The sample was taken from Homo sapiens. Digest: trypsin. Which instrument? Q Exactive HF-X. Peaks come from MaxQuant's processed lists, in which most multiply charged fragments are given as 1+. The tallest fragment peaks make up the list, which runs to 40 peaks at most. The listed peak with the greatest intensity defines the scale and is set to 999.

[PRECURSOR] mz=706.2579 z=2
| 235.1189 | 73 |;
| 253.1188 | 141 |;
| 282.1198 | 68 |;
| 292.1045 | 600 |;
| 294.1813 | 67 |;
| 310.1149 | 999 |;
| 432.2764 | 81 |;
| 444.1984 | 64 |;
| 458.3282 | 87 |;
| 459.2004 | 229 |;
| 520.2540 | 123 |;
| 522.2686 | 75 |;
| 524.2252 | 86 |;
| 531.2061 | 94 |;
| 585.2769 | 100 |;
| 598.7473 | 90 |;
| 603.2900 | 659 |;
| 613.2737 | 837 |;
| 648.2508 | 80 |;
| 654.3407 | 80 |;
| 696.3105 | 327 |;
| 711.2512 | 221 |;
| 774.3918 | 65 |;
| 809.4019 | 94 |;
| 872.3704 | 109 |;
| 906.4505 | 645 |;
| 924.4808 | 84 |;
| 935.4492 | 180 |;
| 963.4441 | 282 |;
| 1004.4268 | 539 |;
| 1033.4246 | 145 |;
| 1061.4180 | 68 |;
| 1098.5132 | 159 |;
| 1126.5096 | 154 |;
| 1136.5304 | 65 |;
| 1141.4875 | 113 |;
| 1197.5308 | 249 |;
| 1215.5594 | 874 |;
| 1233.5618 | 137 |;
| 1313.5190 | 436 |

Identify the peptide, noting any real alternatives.
- GDHPLT[+79.9663]PGS[+79.9663]HYA | 99%

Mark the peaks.
310.11  b3
613.27  y6-H3PO4
603.29  b6-H3PO4
292.10  b3-H2O
1004.43  y9-H3PO4
459.20  y4-H3PO4
711.25  y6
253.12  y2
520.25  b5
1141.49  y10-H3PO4
531.21  b10-H3PO4^2
235.12  internal HP
282.12  a3
1061.42  b10-H3PO4